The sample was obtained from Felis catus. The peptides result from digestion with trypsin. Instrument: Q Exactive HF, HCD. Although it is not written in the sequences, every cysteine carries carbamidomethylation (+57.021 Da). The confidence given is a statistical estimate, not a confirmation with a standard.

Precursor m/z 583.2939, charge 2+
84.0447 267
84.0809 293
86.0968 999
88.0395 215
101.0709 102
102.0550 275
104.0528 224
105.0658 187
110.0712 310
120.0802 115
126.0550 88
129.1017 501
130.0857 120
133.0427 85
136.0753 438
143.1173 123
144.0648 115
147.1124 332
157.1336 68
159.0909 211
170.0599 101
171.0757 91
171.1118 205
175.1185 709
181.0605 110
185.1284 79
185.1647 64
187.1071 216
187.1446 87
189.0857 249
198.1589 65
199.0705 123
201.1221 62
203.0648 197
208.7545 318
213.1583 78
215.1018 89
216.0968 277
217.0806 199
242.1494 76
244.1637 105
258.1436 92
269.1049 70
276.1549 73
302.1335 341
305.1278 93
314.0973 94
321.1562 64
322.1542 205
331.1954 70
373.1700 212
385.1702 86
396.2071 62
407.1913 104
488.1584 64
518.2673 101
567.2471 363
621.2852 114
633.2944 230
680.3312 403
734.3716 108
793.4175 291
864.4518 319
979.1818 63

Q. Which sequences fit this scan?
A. SDVALLYNDR (almost certain, 99%)

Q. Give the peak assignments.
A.
175.12 y1
567.25 y4
680.33 y5
793.42 y6
864.45 y7
203.06 b2
302.13 b3
373.17 b4
86.10 imm L/I
88.04 imm D
136.08 imm Y

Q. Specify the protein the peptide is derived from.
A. Phosphodiesterase (PDE1A, A0ABI7ZAR6), residues 276 to 285.

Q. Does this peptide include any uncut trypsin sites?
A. There are none.

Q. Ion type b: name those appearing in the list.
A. b2, b3 and b4.